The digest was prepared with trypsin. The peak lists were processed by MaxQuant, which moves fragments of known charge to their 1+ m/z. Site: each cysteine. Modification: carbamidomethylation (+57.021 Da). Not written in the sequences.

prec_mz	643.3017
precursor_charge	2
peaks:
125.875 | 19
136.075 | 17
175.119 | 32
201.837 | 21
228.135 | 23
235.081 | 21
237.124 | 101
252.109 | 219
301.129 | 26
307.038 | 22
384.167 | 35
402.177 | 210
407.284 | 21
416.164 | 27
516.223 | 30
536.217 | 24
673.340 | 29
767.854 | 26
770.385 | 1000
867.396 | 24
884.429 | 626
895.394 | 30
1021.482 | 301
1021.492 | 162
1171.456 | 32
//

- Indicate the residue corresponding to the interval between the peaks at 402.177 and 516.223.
  The observed gap, 114.046, agrees with the residue mass of asparagine (N), 114.043.

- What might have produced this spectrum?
  TYHNPTYFSR, 0.99

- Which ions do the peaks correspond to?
  immonium Y 136.075
y1 175.119
a2 237.124
internal HN 252.109
internal YH 301.129
b3-H2O 384.167
b3 402.177
b4 516.223
y6 770.385
y7-NH3 867.396
y7 884.429
y8 1021.482